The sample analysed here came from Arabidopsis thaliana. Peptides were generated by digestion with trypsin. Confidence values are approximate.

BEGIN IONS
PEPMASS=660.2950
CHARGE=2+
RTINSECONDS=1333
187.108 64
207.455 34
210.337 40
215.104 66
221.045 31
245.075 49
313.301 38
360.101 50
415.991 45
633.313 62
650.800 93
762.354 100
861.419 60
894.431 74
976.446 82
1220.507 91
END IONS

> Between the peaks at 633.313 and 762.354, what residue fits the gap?
They sit 129.041 apart, and that matches glutamate (E) (residue mass 129.043).

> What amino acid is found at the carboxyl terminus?
K, lysine.

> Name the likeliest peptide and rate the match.
* VDEDVELDEEK | 99%

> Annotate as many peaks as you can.
ion	m/z
y6	762.354
y10	1220.507
y8	976.446
b2	215.104
a2	187.108
y5	633.313
y7	861.419
internal-DED	360.101
internal-DE	245.075

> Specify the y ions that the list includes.
y5, y6, y7, y8 and y10.

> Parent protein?
DNA replication licensing factor MCM4 (MCM4, Q0WVF5), residues 412 to 422; number of other genes with the same peptide: 2.

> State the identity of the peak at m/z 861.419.
At m/z 861.419: y7, corresponding to the last 7 residues (VELDEEK), charge 1+.

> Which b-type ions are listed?
b2.